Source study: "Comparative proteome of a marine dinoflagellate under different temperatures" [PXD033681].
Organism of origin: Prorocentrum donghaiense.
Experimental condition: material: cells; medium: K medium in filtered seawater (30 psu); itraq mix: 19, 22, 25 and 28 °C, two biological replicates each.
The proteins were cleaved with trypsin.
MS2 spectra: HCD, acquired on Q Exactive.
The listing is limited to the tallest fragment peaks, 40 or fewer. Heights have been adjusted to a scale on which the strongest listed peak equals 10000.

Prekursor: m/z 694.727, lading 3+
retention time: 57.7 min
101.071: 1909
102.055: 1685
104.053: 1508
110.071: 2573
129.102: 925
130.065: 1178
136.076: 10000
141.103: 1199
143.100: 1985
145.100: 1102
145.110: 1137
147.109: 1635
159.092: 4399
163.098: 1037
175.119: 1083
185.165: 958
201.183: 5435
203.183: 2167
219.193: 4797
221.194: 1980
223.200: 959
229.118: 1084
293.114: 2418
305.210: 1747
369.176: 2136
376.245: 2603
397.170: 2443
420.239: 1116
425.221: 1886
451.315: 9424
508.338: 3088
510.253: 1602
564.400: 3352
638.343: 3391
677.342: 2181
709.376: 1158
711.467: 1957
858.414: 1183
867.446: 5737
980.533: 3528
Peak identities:
immonium E: 102.055
immonium Y: 136.076
internal EV: 229.118
internal YE: 293.114
tag ion: 305.210
b1: 376.245
y1: 451.315
y2: 564.400
b3: 638.343
b4: 709.376
y3: 711.467
b6: 867.446
b7: 980.533
Shortlist:
1. [iTRAQ8plex]-AFN[Deamidated]ATGIYEVFLK[iTRAQ8plex] (98%)
Mods: an iTRAQ 8-plex tag on the N-terminus, deamidation on N3 and an iTRAQ 8-plex tag on K13